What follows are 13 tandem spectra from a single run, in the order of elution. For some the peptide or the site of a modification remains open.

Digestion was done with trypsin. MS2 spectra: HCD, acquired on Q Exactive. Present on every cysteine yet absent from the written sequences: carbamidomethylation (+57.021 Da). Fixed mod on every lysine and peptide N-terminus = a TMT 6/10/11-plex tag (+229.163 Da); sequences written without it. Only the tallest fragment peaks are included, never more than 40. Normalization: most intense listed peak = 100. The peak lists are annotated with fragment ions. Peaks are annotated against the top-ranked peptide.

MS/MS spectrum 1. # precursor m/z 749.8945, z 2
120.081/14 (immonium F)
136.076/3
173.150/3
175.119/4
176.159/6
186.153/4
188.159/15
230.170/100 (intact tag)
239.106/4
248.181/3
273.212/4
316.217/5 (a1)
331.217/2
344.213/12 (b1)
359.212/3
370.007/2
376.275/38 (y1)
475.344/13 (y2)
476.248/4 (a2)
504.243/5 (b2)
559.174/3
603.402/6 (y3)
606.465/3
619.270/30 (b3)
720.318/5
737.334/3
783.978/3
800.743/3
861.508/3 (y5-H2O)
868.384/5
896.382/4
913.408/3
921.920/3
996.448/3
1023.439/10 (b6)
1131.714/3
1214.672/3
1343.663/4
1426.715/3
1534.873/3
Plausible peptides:
1) NCDEFQVK picked at isotope +1 [almost certain]
Order not shown by the fragments: E4-F5

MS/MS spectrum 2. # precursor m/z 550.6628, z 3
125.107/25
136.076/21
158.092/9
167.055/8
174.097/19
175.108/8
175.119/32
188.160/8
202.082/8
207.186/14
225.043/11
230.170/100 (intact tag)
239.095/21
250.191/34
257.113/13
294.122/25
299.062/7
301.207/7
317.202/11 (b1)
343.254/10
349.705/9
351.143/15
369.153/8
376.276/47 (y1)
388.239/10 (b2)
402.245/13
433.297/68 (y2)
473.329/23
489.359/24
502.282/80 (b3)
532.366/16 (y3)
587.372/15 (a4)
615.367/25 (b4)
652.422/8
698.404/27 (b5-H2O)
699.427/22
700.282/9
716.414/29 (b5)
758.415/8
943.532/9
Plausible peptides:
1) SANITISNSVGK picked at isotope +1 [almost certain]
Order not shown by the fragments: I6-S9

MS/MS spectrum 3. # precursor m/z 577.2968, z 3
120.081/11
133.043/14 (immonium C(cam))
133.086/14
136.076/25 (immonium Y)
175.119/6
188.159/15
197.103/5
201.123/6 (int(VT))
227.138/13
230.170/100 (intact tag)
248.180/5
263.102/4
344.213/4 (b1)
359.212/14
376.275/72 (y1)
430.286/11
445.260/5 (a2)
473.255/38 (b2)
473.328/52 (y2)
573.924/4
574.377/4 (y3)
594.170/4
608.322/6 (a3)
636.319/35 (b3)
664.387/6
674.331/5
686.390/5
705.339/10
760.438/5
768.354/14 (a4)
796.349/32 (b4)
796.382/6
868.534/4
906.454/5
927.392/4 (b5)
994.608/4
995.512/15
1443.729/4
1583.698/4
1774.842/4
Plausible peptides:
1) NEYCMEVTPK picked at isotope +1 [almost certain]
Order not shown by the fragments: E6-V7

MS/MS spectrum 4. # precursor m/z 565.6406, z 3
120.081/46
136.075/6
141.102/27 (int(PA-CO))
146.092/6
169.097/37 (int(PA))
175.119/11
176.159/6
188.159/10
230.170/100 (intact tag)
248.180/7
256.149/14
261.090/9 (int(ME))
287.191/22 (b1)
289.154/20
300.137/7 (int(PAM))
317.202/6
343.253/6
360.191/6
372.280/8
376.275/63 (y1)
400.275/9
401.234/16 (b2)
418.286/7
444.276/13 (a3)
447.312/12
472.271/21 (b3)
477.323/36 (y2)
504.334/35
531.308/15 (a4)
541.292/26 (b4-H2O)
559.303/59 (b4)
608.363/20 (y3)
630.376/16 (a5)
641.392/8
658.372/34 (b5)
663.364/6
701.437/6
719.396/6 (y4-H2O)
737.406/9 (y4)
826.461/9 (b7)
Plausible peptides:
1) GNASVPAMEMTK picked at isotope +1 [almost certain]
Order not shown by the fragments: P6-A7

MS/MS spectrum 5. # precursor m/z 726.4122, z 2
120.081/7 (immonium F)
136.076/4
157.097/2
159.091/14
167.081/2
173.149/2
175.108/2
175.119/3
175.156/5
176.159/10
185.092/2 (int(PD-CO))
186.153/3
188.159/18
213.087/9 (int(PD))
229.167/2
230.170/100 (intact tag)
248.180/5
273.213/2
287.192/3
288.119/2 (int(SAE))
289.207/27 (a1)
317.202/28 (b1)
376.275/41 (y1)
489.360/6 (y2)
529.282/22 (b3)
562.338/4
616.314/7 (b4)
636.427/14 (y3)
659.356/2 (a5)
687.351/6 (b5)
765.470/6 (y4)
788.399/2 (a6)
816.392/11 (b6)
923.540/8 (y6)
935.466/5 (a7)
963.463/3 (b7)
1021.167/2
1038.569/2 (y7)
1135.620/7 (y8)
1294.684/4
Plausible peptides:
1) SPDSAEFLK [almost certain]
Error: +1.7 ppm; Order not shown by the fragments: none

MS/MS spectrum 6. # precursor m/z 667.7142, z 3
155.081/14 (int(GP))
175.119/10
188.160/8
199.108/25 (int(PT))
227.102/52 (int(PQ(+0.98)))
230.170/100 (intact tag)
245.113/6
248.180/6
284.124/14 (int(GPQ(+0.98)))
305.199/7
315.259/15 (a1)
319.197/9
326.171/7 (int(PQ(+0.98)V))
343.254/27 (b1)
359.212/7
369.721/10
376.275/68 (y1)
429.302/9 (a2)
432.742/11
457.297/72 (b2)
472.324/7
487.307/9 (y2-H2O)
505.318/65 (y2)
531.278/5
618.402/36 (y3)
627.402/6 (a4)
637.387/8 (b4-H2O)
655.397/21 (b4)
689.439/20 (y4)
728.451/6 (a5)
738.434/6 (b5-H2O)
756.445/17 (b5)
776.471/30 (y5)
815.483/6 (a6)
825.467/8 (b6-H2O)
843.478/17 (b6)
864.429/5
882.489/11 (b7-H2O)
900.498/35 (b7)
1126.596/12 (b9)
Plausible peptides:
1) INPTTSGPQ(+0.98)VSALEK [highly likely]
Error: +0.6 ppm; Order not shown by the fragments: P3-T4, P8-Q9

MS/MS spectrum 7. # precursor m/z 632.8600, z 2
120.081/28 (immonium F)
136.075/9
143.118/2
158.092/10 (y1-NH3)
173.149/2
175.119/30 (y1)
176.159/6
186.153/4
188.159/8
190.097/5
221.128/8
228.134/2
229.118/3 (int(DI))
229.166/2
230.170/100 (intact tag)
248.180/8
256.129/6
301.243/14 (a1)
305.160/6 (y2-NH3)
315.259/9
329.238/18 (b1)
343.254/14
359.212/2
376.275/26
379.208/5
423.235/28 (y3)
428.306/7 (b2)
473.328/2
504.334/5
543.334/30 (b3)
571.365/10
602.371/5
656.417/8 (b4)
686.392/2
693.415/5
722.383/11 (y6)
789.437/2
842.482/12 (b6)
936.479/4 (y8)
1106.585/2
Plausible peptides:
1) VVDIADTFR [more likely than not]

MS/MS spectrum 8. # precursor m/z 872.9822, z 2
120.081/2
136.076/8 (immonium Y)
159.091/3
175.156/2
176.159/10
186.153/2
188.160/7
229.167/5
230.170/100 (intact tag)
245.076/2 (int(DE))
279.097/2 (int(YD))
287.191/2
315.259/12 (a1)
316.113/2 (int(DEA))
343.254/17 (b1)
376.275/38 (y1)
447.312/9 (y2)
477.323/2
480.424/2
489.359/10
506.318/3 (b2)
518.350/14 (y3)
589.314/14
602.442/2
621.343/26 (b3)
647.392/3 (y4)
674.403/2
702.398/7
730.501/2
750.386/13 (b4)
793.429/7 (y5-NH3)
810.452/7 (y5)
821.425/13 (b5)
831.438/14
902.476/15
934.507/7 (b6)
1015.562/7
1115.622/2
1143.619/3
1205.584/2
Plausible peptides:
1) LYDEALYEAAK picked at isotope +1 [almost certain]
Order not shown by the fragments: none

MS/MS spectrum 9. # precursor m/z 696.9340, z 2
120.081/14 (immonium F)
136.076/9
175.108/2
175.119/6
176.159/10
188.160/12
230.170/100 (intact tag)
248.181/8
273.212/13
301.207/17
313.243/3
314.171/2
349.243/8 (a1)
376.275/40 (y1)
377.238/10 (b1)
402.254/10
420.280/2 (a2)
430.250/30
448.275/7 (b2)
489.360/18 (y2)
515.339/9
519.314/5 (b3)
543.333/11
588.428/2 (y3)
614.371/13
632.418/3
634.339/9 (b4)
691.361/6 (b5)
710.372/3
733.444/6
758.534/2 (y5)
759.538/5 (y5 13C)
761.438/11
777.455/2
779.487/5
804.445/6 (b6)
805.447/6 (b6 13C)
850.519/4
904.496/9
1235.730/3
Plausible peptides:
1) FAADGLVLK picked at isotope +1 [highly likely]
Order not shown by the fragments: none

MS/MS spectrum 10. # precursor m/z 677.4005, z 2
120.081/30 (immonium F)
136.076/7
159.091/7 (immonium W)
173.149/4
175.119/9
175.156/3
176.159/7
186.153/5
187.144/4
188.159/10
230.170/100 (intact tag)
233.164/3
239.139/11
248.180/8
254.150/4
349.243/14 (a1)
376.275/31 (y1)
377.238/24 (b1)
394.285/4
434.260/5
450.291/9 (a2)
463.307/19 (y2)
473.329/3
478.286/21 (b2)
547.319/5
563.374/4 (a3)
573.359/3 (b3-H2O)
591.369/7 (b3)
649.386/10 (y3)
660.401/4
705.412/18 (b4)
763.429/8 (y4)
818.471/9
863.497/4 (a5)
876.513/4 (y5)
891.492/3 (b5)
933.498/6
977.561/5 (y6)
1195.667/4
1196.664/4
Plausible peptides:
1) FTLNWSK [almost certain]
Error: +0.5 ppm; Order not shown by the fragments: none

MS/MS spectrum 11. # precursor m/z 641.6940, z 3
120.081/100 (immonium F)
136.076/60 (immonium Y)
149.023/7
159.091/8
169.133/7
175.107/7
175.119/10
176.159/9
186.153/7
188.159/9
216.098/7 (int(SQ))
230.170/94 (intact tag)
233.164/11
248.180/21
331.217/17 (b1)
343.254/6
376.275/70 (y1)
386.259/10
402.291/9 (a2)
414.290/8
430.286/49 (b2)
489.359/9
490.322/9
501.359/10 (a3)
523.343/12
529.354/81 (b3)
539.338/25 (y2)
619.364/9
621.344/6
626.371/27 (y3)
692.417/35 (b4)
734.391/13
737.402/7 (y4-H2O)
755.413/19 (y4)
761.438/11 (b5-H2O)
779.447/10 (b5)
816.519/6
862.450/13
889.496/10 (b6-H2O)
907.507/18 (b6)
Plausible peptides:
1) TVVYSQFLESYK picked at isotope +1 [almost certain]
Order not shown by the fragments: F7-L8

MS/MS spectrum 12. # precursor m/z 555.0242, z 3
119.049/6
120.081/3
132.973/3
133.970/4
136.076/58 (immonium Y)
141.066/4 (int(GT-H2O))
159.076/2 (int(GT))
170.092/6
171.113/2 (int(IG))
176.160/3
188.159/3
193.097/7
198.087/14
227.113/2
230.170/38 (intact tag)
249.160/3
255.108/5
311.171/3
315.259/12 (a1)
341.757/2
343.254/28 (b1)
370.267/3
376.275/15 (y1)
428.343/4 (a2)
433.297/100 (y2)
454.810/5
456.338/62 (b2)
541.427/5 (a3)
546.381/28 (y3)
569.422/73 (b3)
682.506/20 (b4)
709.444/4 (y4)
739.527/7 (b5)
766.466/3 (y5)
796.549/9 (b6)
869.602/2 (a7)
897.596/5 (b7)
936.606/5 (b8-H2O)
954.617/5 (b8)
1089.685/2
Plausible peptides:
1) ILLIGGTGYIGK [more likely than not]

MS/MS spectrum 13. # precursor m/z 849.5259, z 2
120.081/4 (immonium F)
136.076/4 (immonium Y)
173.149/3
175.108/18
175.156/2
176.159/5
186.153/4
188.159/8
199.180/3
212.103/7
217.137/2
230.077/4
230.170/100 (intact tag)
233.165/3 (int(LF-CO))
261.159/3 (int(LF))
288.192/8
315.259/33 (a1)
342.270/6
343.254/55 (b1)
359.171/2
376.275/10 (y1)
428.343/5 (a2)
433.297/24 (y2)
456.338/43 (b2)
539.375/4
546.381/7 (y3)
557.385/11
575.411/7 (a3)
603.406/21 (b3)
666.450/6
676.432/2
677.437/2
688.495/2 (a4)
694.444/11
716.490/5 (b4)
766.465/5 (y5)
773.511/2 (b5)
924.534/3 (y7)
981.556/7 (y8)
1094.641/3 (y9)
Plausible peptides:
1) ILFIGGTGYIGK picked at isotope +1 [almost certain]
Order not shown by the fragments: G6-T7, G8-Y9